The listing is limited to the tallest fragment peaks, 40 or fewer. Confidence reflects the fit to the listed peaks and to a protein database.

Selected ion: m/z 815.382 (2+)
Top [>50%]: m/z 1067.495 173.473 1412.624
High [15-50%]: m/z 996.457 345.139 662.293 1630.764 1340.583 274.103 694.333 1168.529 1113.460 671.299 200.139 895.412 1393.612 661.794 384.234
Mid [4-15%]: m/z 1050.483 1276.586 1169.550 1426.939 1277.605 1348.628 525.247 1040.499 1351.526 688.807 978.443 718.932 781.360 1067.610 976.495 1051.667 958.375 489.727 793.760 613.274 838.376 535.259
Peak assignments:
- b10, 1067.495
- b9, 996.457
- int. ATGD, 345.139
- b13-NH3²⁺, 662.293
- b13, 1340.583
- int. TGD, 274.103
- b5, 694.333
- b11, 1168.529
- a2, 200.139
- b8, 895.412
- b14-H2O, 1393.612
- b13-H2O²⁺, 661.794
- b3, 384.234
- b10-NH3, 1050.483
- b13-CH4SO, 1276.586
- b10-H2O²⁺, 525.247
- b9-H2O, 978.443
- b6, 781.360
- b9-H2O²⁺, 489.727
- b12²⁺, 613.274
- b7, 838.376
Proposed peptide: NIRYM[Oxidation]SGGTATGDAIS
Conf.: 0.99
PTMs: oxidation on M5 | Formula: C66H108N20O26S | Theoretical neutral mass: 1628.7464 Da | Matched intensity: 61% | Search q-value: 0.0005 | Protein: Cochlin (COCH, O43405) | Taxon: Homo sapiens | Observed mass: 1628.749 Da | Order not shown by the fragments: N1-R3, Y4-M5, A14-S16

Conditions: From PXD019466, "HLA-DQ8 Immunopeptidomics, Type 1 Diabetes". Derived from Homo sapiens. Cells lysed, HLA-DQ purified with anti-DQ antibody (SPV-L3), peptides eluted with acetic acid, RP-HPLC fractionated, concatenated fractions analysed by nanoLC on Orbitrap Fusion, data-dependent acquisition. Sample details: material: B lymphoblastoid cells (EBV-transformed), HLA-DQ8 immunopurified peptides; extract: anti-HLA-DQ immunoaffinity, acid elution. Was there a digestion step? No, the peptides were measured without protease treatment. Acquired on Orbitrap Fusion.